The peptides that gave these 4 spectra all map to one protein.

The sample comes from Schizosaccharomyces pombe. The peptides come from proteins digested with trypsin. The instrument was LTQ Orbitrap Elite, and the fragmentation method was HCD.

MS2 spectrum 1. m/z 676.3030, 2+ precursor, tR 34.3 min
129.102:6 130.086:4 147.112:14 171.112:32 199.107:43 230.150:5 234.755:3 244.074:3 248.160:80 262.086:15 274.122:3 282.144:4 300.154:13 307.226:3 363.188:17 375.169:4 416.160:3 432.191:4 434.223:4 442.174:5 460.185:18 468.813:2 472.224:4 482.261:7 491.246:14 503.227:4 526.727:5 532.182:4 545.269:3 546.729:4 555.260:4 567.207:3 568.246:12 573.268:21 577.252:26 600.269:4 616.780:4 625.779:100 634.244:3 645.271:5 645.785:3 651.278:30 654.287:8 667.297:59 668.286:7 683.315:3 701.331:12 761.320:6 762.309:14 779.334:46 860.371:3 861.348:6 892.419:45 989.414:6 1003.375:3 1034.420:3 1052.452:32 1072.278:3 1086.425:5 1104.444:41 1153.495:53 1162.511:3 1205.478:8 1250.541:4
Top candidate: TPTC(cam)IQC(cam)GADTK
Conf.: 0.99
Explained peaks: {"129.102": "y1-H2O", "130.086": "y1-NH3", "147.112": "y1", "171.112": "a2", "199.107": "b2", "230.150": "y2-H2O", "244.074": "TC(cam)-H2O internal", "248.160": "y2", "262.086": "TC(cam) internal", "274.122": "C(cam)I internal", "282.144": "b3-H2O", "300.154": "b3", "363.188": "y3", "375.169": "TC(cam)I internal", "432.191": "a4", "434.223": "y4", "442.174": "b4-H2O", "460.185": "b4", "472.224": "PTC(cam)I internal", "491.246": "y5", "503.227": "TC(cam)IQ internal", "526.727": "y9++", "555.260": "b5-H2O", "568.246": "y10-H2O++", "573.268": "b5", "577.252": "y10++", "616.780": "y11-H2O++", "625.779": "y11++", "634.244": "y6-NH3", "651.278": "y6", "667.297": "p-H2O++", "683.315": "b6-H2O", "701.331": "b6", "761.320": "y7-H2O", "762.309": "y7-NH3", "779.334": "y7", "861.348": "b7", "892.419": "y8", "989.414": "b9", "1052.452": "y9", "1086.425": "b10-H2O", "1104.444": "b10", "1153.495": "y10", "1205.478": "b11", "1250.541": "y11"}

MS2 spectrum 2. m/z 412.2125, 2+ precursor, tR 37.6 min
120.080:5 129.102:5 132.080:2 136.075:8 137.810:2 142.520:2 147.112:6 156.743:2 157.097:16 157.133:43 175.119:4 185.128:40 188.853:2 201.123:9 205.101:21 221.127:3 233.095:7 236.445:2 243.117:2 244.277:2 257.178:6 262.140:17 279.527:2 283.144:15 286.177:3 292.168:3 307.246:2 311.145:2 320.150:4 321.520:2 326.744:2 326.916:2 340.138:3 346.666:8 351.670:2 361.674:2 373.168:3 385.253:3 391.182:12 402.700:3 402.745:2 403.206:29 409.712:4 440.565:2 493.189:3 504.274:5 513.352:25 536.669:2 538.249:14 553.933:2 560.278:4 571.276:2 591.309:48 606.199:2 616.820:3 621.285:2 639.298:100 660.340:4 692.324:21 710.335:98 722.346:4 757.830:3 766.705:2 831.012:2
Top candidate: IATFEDK
Conf.: 0.99
Explained peaks: {"120.080": "immonium F", "129.102": "y1-H2O", "147.112": "y1", "157.133": "a2", "185.128": "b2", "262.140": "y2", "286.177": "b3", "311.145": "y5-H2O++", "320.150": "y5++", "346.666": "y6-H2O++", "373.168": "y3-H2O", "391.182": "y3", "403.206": "p-H2O++", "493.189": "TFED internal", "538.249": "y4", "621.285": "y5-H2O", "639.298": "y5", "692.324": "y6-H2O", "710.335": "y6"}

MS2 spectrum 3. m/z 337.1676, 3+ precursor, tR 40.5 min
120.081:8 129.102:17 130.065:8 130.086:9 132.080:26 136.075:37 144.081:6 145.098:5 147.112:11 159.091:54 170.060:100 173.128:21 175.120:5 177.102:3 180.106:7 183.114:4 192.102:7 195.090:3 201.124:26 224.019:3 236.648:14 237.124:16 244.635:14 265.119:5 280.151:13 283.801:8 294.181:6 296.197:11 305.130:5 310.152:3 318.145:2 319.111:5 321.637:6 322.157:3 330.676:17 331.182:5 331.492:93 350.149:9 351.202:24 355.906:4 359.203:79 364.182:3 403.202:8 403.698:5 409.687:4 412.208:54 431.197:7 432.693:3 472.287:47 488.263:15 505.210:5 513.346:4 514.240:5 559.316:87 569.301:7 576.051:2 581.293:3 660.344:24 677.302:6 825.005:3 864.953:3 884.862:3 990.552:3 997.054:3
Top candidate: WYTAHGFK
Conf.: 0.99
Explained peaks: {"120.081": "immonium F", "129.102": "y1-H2O", "130.086": "y1-NH3", "136.075": "immonium Y", "147.112": "y1", "159.091": "immonium W", "237.124": "YT-CO internal", "244.635": "y4++", "265.119": "YT internal", "280.151": "y5++", "294.181": "y2", "310.152": "TAH internal", "322.157": "a2", "330.676": "y6++", "331.492": "p-NH3+++", "350.149": "b2", "351.202": "y3", "403.202": "y7-H2O++", "403.698": "y7-NH3++", "412.208": "y7++", "488.263": "y4", "660.344": "y6"}

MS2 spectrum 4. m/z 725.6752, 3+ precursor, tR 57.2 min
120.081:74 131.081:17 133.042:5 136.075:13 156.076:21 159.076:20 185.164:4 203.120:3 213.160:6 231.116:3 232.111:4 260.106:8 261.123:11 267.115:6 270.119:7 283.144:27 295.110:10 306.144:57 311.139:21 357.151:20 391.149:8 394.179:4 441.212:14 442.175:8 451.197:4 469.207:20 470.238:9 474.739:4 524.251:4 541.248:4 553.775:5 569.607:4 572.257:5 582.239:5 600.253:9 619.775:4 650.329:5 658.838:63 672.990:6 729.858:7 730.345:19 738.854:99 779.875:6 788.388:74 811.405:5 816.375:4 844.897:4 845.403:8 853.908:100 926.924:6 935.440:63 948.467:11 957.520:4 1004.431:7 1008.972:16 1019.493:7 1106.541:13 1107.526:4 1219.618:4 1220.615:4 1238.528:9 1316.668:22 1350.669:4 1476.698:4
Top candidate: SAFYMVC(cam)PLSAHNNIISNH
Conf.: 0.99
Explained peaks: {"120.081": "immonium F", "131.081": "a2", "133.042": "immonium C(cam)", "136.075": "immonium Y", "156.076": "y1", "159.076": "b2", "203.120": "MV-CO internal", "231.116": "MV internal", "232.111": "VC(cam)-CO internal", "260.106": "VC(cam) internal", "267.115": "YM-CO internal", "270.119": "y2", "283.144": "FY-CO internal", "295.110": "YM internal", "306.144": "b3", "311.139": "FY internal", "357.151": "y3", "391.149": "MVC(cam) internal", "394.179": "YMV internal", "441.212": "a4", "451.197": "b4-H2O", "469.207": "b4", "470.238": "y4", "474.739": "y8++", "541.248": "FYMV internal", "553.775": "y10++", "572.257": "a5", "582.239": "b5-H2O", "600.253": "b5", "650.329": "y12-NH3++", "658.838": "y12++", "730.345": "y13-NH3++", "738.854": "y13++", "779.875": "y14-NH3++", "788.388": "y14++", "811.405": "y7", "845.403": "y15-NH3++", "853.908": "y15++", "926.924": "y16-NH3++", "935.440": "y16++", "948.467": "y8", "1008.972": "y17++", "1019.493": "y9", "1106.541": "y10", "1219.618": "y11", "1220.615": "y11 isotope", "1316.668": "y12", "1476.698": "y13"}

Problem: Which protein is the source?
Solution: Pre-mRNA-splicing factor cwf24 (cwf24, Q9P6R8).

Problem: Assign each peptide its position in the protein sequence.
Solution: TPTCIQCGADTK (285-296), IATFEDK (421-427), WYTAHGFK (492-499), SAFYMVCPLSAHNNIISNH (515-533).

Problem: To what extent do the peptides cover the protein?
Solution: They cover 9% of the protein, 46 of its 533 residues.